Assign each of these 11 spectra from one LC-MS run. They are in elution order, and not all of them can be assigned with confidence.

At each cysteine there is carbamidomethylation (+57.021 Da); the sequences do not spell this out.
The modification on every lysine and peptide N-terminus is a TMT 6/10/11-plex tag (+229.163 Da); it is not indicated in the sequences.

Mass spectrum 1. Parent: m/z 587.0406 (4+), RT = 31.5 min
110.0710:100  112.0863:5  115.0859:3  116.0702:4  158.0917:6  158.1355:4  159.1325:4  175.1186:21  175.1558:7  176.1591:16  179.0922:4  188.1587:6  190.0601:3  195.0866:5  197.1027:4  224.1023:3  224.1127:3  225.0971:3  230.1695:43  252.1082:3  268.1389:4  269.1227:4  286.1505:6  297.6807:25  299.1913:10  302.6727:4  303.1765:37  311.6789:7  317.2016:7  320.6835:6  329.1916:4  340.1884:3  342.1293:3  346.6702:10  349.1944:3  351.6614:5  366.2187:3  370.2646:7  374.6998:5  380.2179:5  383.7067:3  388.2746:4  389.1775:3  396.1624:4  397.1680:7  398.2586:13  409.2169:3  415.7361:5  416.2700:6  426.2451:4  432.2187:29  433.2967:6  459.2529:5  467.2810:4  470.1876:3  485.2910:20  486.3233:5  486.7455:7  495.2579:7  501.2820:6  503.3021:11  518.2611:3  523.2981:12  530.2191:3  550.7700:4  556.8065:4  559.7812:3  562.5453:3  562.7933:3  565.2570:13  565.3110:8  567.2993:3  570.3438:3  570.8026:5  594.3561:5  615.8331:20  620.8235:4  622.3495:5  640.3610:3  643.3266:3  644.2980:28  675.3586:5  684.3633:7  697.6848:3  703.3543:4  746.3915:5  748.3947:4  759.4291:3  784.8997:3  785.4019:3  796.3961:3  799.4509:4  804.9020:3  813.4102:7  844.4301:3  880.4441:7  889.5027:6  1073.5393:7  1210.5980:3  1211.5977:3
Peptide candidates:
1) S(ph)VSHGSNHTQKPDEQR	toss-up
2) SVS(ph)HGSNHTQKPDEQR	long shot
3) SVSHGS(ph)NHTQKPDEQR	long shot
Assignments (first sequence):
mz,ion
110.0710,imm H
112.0863,imm R-NH3
158.0917,y(1)-NH3
175.1186,y(1)
195.0866,int HG
197.1027,int SH-CO
224.1127,int NH-CO
225.0971,int SH
230.1695,tag ion
252.1082,int NH
286.1505,y(2)-NH3
303.1765,y(2)
311.6789,b(4)-H3PO4++
340.1884,b(5)-H3PO4++
342.1293,int PDE
351.6614,b(4)-H2O++
383.7067,b(6)-H3PO4++
389.1775,b(5)++
396.1624,int HGSN
397.1680,b(1)
398.2586,b(2)-H3PO4
432.2187,y(3)
470.1876,int PDEQ
485.2910,b(3)-H3PO4
486.3233,int QK
501.2820,y(6)++
530.2191,y(4)-NH3
559.7812,b(9)-H3PO4++
562.5453,prec-H3PO4++++
562.7933,prec-H3PO4++++ 13C
565.2570,b(3)-H2O
565.3110,y(7)++
570.3438,int KPD
615.8331,y(8)++
622.3495,b(4)-H3PO4
644.2980,y(5)
675.3586,y(9)-H2O++
684.3633,y(9)++
784.8997,y(11)++
785.4019,y(11)++ 13C
804.9020,y(12)-NH3++
813.4102,y(12)++
880.4441,b(7)-H3PO4

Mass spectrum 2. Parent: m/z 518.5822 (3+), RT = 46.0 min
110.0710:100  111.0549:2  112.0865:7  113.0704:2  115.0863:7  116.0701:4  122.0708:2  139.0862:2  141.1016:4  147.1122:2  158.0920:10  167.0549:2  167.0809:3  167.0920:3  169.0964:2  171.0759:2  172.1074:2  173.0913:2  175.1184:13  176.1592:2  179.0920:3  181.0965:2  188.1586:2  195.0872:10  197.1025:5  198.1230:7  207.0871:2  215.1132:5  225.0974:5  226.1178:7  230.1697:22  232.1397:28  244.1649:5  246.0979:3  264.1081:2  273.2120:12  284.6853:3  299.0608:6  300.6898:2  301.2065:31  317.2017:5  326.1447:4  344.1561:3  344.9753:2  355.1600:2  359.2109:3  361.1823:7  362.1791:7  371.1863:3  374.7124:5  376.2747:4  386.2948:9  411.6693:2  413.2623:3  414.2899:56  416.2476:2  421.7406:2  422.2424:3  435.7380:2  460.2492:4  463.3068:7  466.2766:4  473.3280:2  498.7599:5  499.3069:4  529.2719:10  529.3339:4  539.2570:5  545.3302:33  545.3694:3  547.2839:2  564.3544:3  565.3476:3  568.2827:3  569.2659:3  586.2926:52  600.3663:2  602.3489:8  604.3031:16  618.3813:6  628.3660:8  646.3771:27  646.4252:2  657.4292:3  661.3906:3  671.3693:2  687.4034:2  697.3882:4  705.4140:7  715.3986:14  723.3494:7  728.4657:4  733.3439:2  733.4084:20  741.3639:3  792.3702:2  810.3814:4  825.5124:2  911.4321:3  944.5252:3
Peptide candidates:
1) ALMTSHGS(ph)VEGR	near certain
Assignments:
mz,ion
110.0710,imm H
112.0865,imm R-NH3
158.0920,y(1)-NH3
167.0920,int HG-CO
175.1184,y(1)
181.0965,y(3)++
195.0872,int HG
197.1025,int SH-CO
207.0871,int SH-H2O
215.1132,y(2)-NH3
225.0974,int SH
230.1697,tag ion
232.1397,y(2)
273.2120,a(1)
301.2065,b(1)
326.1447,int TSH
344.1561,y(3)-NH3
361.1823,y(3)
362.1791,y(7)-H3PO4++
386.2948,a(2)
414.2899,b(2)
435.7380,b(6)++
460.2492,y(4)
498.7599,b(8)-H3PO4++
529.2719,y(5)-H3PO4
545.3302,b(3)
586.2926,y(6)-H3PO4
618.3813,a(4)
628.3660,b(4)-H2O
646.3771,b(4)
705.4140,a(5)
715.3986,b(5)-H2O
723.3494,y(7)-H3PO4
733.4084,b(5)
810.3814,y(8)-H3PO4
911.4321,y(9)-H3PO4

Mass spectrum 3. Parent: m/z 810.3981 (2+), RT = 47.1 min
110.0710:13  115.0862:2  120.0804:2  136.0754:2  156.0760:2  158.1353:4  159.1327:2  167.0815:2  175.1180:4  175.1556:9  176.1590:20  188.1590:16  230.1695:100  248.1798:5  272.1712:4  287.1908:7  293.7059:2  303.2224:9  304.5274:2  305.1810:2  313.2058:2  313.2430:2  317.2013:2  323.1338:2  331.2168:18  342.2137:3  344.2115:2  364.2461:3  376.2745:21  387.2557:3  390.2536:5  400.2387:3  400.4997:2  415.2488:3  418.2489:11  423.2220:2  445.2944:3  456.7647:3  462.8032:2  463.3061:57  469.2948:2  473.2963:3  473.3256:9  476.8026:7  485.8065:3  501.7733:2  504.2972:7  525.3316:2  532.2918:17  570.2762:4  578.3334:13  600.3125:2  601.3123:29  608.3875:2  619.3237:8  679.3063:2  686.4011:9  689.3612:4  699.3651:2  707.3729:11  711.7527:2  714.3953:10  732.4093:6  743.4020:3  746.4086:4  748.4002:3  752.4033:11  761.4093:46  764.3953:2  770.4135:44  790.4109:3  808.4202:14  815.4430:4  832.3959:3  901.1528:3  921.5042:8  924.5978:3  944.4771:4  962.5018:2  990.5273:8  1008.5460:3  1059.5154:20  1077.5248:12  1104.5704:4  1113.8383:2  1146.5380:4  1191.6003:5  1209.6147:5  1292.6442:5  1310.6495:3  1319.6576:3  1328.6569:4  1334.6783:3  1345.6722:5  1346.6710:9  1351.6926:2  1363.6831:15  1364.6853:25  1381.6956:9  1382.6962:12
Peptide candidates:
1) TSNS(ph)LTEDSK	likely
2) TSNSLT(ph)EDSK	long shot
Assignments (first sequence):
mz,ion
230.1695,tag ion
303.2224,a(1)
331.2168,b(1)
376.2745,y(1)
390.2536,a(2)
400.2387,b(2)-H2O
418.2489,b(2)
445.2944,y(2)-H2O
463.3061,y(2)
504.2972,a(3)
532.2918,b(3)
578.3334,y(3)
601.3123,b(4)-H3PO4
689.3612,y(4)-H2O
707.3729,y(4)
714.3953,b(5)-H3PO4
761.4093,prec-H3PO4++
790.4109,y(5)-H2O
808.4202,y(5)
815.4430,b(6)-H3PO4
921.5042,y(6)
944.4771,b(7)-H3PO4
990.5273,y(7)-H3PO4
1059.5154,b(8)-H3PO4
1104.5704,y(8)-H3PO4
1146.5380,b(9)-H3PO4
1191.6003,y(9)-H3PO4

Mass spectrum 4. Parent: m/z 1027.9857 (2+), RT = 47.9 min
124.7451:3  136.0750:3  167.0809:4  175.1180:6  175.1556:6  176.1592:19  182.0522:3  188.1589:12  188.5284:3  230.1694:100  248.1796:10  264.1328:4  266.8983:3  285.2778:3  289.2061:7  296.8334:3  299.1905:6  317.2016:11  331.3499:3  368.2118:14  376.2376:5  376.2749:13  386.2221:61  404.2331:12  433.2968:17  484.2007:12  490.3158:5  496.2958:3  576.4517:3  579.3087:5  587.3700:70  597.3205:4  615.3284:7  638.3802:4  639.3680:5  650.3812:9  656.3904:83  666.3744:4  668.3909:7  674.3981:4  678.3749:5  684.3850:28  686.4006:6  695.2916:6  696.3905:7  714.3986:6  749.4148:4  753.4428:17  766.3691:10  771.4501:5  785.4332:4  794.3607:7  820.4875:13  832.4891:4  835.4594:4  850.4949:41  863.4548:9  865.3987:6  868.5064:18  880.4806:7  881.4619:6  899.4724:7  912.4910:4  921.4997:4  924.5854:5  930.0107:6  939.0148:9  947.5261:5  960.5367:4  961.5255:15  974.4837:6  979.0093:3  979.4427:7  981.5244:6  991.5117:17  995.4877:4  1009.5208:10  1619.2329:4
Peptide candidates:
1) SS(ph)PNVANQPPS(ph)PGGK	near certain
Assignments:
mz,ion
230.1694,tag ion
289.2061,a(1)
317.2016,b(1)
376.2749,y(1)
386.2221,b(2)-H3PO4
433.2968,y(2)
484.2007,b(2)
490.3158,y(3)
587.3700,y(4)
597.3205,b(4)-H3PO4
656.3904,y(5)-H3PO4
695.2916,b(4)
696.3905,b(5)-H3PO4
753.4428,y(6)-H3PO4
766.3691,a(5)
794.3607,b(5)
850.4949,y(7)-H3PO4
865.3987,b(6)
881.4619,b(7)-H3PO4
979.4427,b(7)
1009.5208,b(8)-H3PO4

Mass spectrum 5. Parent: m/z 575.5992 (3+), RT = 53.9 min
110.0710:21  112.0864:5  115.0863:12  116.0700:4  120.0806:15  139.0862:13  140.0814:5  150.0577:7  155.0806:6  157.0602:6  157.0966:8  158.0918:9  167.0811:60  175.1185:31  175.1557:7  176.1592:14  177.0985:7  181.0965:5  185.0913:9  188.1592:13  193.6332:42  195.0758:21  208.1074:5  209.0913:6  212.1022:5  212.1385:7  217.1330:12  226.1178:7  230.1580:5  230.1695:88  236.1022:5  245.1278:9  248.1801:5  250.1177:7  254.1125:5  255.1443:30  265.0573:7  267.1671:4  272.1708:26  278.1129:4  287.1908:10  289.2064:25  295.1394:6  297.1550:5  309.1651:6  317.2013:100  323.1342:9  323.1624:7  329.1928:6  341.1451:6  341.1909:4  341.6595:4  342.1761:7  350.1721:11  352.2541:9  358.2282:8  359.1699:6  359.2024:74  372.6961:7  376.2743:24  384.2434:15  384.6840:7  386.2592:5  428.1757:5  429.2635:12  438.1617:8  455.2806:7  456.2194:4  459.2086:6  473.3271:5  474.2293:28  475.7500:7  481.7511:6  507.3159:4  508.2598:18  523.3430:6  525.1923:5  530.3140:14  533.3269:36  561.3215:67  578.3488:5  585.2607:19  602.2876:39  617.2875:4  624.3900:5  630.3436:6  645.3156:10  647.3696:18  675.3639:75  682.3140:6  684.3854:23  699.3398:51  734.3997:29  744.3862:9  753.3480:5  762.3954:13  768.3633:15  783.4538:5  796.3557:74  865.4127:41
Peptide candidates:
1) SPFNSPS(ph)PQDSPR	near certain
Assignments:
mz,ion
112.0864,imm R-NH3
120.0806,imm F
157.0966,int SP-CO
158.0918,y(1)-NH3
167.0811,int SP-H2O
175.1185,y(1)
185.0913,int SP
217.1330,int PF-CO
226.1178,int PQ
230.1695,tag ion
245.1278,int PF
255.1443,y(2)-NH3
265.0573,int PS(ph)
272.1708,y(2)
289.2064,a(1)
317.2013,b(1)
341.1451,int PQD
341.1909,y(3)-H2O
341.6595,y(6)-NH3++
342.1761,y(3)-NH3
350.1721,y(6)++
359.1699,int PFN
359.2024,y(3)
384.6840,y(7)-H3PO4++
386.2592,a(2)
428.1757,int PQDS
456.2194,y(4)-H2O
474.2293,y(4)
533.3269,a(3)
561.3215,b(3)
585.2607,y(5)-NH3
602.2876,y(5)
647.3696,a(4)
675.3639,b(4)
682.3140,y(6)-NH3
699.3398,y(6)
734.3997,a(5)
744.3862,b(5)-H2O
762.3954,b(5)
768.3633,y(7)-H3PO4
865.4127,y(8)-H3PO4

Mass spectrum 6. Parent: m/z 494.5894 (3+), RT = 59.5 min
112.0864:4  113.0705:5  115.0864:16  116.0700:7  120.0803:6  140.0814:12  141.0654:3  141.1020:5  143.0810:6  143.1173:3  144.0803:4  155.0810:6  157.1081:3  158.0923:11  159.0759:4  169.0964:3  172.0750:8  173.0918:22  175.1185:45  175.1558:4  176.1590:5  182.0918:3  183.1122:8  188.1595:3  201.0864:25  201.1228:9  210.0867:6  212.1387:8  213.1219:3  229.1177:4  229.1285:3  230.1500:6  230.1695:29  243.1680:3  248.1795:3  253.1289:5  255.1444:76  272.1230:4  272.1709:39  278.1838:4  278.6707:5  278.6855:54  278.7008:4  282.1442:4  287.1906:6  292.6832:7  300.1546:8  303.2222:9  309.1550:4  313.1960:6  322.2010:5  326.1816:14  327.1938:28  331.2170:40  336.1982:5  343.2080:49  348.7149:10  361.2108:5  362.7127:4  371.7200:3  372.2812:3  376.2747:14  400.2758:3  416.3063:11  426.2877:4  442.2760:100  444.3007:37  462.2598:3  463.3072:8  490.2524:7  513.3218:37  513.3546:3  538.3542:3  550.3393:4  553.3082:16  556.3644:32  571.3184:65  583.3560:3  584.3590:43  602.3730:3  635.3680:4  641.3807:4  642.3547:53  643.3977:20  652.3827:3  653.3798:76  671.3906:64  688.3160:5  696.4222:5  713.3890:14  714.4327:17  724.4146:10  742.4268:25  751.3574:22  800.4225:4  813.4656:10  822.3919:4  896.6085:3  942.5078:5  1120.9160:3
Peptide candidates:
1) TLS(ph)ASAAEVAPR	near certain
Assignments:
mz,ion
112.0864,imm R-NH3
115.0864,int AA-CO
141.0654,int AS-H2O
141.1020,int AP-CO
143.0810,int AA
157.1081,y(1)-H2O
158.0923,y(1)-NH3
159.0759,int AS
169.0964,int AP
173.0918,int AE-CO
175.1185,y(1)
201.0864,int AE
201.1228,int EV-CO
229.1177,int EV
230.1695,tag ion
255.1444,y(2)-NH3
272.1230,int AAE
272.1709,y(2)
282.1442,int AEV-H2O
300.1546,int AEV
303.2222,a(1)
326.1816,y(3)-NH3
331.2170,b(1)
343.2080,y(3)
416.3063,a(2)
426.2877,b(2)-H2O
442.2760,y(4)
444.3007,b(2)
513.3218,b(3)-H3PO4
553.3082,y(5)-H2O
571.3184,y(5)
584.3590,b(4)-H3PO4
642.3547,y(6)
671.3906,b(5)-H3PO4
713.3890,y(7)
742.4268,b(6)-H3PO4
751.3574,b(5)-H2O
800.4225,y(8)
813.4656,b(7)-H3PO4
822.3919,b(6)-H2O
942.5078,b(8)-H3PO4

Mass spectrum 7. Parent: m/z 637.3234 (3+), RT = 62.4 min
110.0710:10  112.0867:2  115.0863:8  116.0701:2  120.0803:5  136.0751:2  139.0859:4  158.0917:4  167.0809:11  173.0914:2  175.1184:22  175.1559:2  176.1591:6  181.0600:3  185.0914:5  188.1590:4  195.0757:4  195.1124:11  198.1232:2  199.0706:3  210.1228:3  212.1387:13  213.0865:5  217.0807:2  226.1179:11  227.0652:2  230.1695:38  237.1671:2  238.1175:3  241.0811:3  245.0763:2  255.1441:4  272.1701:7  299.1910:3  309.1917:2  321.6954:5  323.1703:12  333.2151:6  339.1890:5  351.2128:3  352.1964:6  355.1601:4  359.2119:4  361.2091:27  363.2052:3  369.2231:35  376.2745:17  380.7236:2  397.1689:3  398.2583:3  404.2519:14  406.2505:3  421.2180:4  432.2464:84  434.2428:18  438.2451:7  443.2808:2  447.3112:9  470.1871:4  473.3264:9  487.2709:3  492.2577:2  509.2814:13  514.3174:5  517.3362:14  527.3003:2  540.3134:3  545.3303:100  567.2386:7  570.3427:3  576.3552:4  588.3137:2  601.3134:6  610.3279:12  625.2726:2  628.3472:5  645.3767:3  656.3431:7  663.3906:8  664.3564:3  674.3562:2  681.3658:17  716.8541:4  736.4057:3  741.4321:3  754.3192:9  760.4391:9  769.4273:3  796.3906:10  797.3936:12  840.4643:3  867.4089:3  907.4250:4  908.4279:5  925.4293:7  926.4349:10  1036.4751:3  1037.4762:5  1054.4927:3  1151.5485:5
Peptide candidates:
1) S(ph)VEEIAPDPSEAK	very likely
Assignments:
mz,ion
230.1695,tag ion
376.2745,y(1)
380.7236,y(5)++
397.1689,b(1)
398.2583,b(2)-H3PO4
438.2451,y(6)++
447.3112,y(2)
527.3003,b(3)-H3PO4
576.3552,y(3)
625.2726,b(3)
645.3767,y(4)-H2O
656.3431,b(4)-H3PO4
663.3906,y(4)
754.3192,b(4)
760.4391,y(5)
769.4273,b(5)-H3PO4
840.4643,b(6)-H3PO4
867.4089,b(5)

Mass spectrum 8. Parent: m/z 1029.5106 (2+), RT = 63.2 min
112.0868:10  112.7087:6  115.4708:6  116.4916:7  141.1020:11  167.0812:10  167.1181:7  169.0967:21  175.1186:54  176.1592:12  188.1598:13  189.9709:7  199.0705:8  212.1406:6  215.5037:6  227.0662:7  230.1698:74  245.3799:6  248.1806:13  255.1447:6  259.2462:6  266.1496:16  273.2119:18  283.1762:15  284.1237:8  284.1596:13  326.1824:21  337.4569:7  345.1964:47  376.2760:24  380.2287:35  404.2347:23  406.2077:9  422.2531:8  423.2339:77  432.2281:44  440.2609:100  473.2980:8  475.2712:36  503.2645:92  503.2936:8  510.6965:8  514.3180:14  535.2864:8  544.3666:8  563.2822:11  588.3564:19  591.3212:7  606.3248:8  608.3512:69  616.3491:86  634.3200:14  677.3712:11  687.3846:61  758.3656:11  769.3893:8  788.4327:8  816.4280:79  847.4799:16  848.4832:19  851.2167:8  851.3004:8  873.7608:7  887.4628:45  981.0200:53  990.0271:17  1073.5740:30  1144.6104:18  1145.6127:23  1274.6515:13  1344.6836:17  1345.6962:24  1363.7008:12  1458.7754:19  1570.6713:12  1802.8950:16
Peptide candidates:
1) DSALAEAPEGLS(ph)PAPPAR	near certain
Assignments:
mz,ion
112.0868,imm R-NH3
141.1020,int AP-CO
169.0967,int AP
175.1186,y(1)
230.1698,tag ion
266.1496,int PAP
284.1237,int PEG
326.1824,y(3)-NH3
345.1964,b(1)
404.2347,a(2)
422.2531,y(4)-H2O
423.2339,y(4)-NH3
432.2281,b(2)
440.2609,y(4)
475.2712,a(3)
503.2645,b(3)
588.3564,a(4)
591.3212,y(6)-NH3
608.3512,y(6)
616.3491,b(4)
677.3712,y(7)-H3PO4
687.3846,b(5)
788.4327,a(6)
816.4280,b(6)
847.4799,y(9)-H3PO4
887.4628,b(7)
1073.5740,y(11)-H3PO4
1144.6104,y(12)-H3PO4
1145.6127,y(12)-H3PO4 13C
1344.6836,y(14)-H3PO4
1345.6962,y(14)-H3PO4 13C

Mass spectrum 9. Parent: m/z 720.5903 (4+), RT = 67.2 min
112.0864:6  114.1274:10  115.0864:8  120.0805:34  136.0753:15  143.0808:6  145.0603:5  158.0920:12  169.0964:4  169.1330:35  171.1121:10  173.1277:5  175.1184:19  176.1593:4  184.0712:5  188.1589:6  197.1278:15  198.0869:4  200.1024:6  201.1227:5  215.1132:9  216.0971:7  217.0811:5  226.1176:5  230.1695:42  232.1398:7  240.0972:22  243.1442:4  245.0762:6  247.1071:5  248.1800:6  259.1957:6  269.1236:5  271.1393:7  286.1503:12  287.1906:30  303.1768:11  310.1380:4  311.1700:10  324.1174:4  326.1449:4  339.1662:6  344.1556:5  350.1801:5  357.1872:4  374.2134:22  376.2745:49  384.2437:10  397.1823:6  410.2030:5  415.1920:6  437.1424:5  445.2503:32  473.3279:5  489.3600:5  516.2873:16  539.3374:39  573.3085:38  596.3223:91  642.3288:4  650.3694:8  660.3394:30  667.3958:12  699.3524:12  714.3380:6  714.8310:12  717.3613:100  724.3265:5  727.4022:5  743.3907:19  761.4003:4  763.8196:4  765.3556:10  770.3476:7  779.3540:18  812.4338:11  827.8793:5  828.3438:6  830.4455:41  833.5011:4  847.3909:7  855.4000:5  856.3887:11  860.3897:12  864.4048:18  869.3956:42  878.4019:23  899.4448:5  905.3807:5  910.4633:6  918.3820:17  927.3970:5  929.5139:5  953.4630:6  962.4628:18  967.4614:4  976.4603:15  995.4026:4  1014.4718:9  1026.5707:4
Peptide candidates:
1) GPPDFS(ph)SDEEREPTPVLGSGAAAAGR	very likely
2) GPPDFSS(ph)DEEREPTPVLGSGAAAAGR	long shot
Assignments (first sequence):
mz,ion
112.0864,imm R-NH3
115.0864,int AA-CO
120.0805,imm F
143.0808,int AA
145.0603,int GS
158.0920,y(1)-NH3
169.1330,int PV-CO
171.1121,int LG
175.1184,y(1)
197.1278,int PV
198.0869,int SGA-H2O
200.1024,int GAA
215.1132,y(2)-NH3
216.0971,int SGA
217.0811,int DE-CO
230.1695,tag ion
232.1398,y(2)
245.0762,int DE
259.1957,a(1)
271.1393,int GAAA
286.1503,y(3)-NH3
287.1906,b(1)
303.1768,y(3)
310.1380,int PPD
350.1801,y(9)-H2O++
357.1872,y(4)-NH3
374.2134,y(4)
384.2437,b(2)
397.1823,int EER-H2O
415.1920,int EER
445.2503,y(5)
516.2873,y(6)
573.3085,y(7)
596.3223,b(4)
642.3288,y(8)-H2O
660.3394,y(8)
699.3524,y(9)-H2O
714.8310,b(11)-H3PO4++
717.3613,y(9)
743.3907,b(5)
763.8196,b(11)++
779.3540,b(12)-H3PO4++
812.4338,y(10)-H2O
827.8793,b(13)-H3PO4++
828.3438,b(12)++
830.4455,y(10)
878.4019,b(14)-H3PO4++
899.4448,b(7)-H3PO4
918.3820,b(14)-H2O++
927.3970,b(14)++
929.5139,y(11)
976.4603,b(16)-H3PO4++
1014.4718,b(8)-H3PO4
1026.5707,y(12)

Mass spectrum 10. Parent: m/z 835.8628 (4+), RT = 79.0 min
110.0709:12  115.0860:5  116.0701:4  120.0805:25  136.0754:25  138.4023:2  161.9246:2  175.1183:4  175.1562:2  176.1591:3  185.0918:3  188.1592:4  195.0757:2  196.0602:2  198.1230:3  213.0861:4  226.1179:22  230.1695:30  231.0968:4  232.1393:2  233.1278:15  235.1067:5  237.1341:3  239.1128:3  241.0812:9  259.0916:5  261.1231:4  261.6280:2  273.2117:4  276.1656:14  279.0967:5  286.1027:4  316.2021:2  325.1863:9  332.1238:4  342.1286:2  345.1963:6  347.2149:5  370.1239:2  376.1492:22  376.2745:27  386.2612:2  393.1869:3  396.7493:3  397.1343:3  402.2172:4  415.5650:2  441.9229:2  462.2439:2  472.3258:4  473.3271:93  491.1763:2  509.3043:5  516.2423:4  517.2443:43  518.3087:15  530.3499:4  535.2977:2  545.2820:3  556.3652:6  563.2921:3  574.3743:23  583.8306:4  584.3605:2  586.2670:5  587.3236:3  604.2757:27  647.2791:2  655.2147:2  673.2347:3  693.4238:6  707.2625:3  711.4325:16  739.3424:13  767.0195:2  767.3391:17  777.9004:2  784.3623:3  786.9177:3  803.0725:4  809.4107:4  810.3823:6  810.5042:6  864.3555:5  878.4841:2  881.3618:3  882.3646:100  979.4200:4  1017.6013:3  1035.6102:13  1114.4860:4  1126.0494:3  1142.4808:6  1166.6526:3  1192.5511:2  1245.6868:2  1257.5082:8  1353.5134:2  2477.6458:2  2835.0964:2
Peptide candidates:
1) DGDSYDPYDFS(ph)DTEEEMPQVHTPK	likely
2) DGDSYDPYDFSDT(ph)EEEMPQVHTPK	long shot
Assignments (first sequence):
mz,ion
110.0709,imm H
120.0805,imm F
136.0754,imm Y
185.0918,int DP-CO
198.1230,int PQ-CO
213.0861,int DP
226.1179,int PQ
230.1695,tag ion
231.0968,int TE
233.1278,int PY-CO
237.1341,int VH
239.1128,int HT
241.0812,int EE-H2O
259.0916,int EE
261.1231,int PY
279.0967,int YD
325.1863,int PQV
345.1963,b(1)
347.2149,y(4)-H2O++
376.1492,int YDP
376.2745,y(1)
396.7493,y(5)-H2O++
402.2172,b(2)
462.2439,int PQVH
473.3271,y(2)
491.1763,int DPYD
509.3043,y(7)-H2O++
517.2443,b(3)
518.3087,y(7)++
556.3652,y(3)-H2O
563.2921,int PQVHT
574.3743,y(3)
583.8306,y(8)++
586.2670,b(4)-H2O
604.2757,b(4)
693.4238,y(4)-H2O
711.4325,y(4)
739.3424,a(5)
767.3391,b(5)
810.5042,y(5)
864.3555,b(6)-H2O
882.3646,b(6)
979.4200,b(7)
1017.6013,y(7)-H2O
1035.6102,y(7)
1114.4860,a(8)
1142.4808,b(8)
1166.6526,y(8)
1257.5082,b(9)

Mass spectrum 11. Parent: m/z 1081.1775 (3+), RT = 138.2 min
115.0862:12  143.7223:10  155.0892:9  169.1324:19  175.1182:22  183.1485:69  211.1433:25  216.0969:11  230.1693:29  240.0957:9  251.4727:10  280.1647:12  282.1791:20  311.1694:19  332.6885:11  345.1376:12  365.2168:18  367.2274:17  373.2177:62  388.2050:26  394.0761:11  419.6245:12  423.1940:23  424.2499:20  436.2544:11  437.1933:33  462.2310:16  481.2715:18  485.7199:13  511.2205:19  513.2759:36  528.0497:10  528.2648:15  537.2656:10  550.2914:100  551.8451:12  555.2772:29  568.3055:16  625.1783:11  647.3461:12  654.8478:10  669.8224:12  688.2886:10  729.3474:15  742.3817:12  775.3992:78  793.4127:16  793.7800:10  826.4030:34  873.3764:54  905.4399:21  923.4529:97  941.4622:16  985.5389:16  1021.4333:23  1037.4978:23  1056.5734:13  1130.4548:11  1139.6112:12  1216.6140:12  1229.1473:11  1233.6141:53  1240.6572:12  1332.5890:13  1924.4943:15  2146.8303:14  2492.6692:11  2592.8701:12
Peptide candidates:
1) HGGS(ph)PQPLATTPLSQEPVNPPSEAS(ph)PTR	near certain
Assignments:
mz,ion
175.1182,y(1)
183.1485,int PL-CO
211.1433,int PL
216.0969,int SQ
230.1693,tag ion
282.1791,int PLA
311.1694,int PVN
345.1376,int SQE
367.2274,b(1)
373.2177,y(3)
388.2050,b(6)-H3PO4++
424.2499,b(2)
436.2544,int PQPL
437.1933,b(6)++
462.2310,y(9)-H3PO4++
481.2715,b(3)
485.7199,b(7)++
511.2205,y(9)++
513.2759,y(5)-H3PO4
550.2914,b(4)-H3PO4
555.2772,int PLSQE
647.3461,b(5)-H3PO4
669.8224,b(11)-H2O++
729.3474,y(7)-H3PO4
775.3992,b(6)-H3PO4
826.4030,y(8)-H3PO4
873.3764,b(6)
923.4529,y(9)-H3PO4
985.5389,b(8)-H3PO4
1021.4333,y(9)
1037.4978,y(10)-H3PO4
1056.5734,b(9)-H3PO4
1233.6141,y(12)-H3PO4

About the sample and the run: The sample originates from Homo sapiens. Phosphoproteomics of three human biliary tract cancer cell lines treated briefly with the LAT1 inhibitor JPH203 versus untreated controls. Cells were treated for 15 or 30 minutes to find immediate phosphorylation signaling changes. Experimental condition: material: biliary tract cancer cells; strain: KKU-055; time: 30 min; extract: Fe(III)-IMAC phosphopeptide enrichment. Enzyme: trypsin. Instrument: Q Exactive.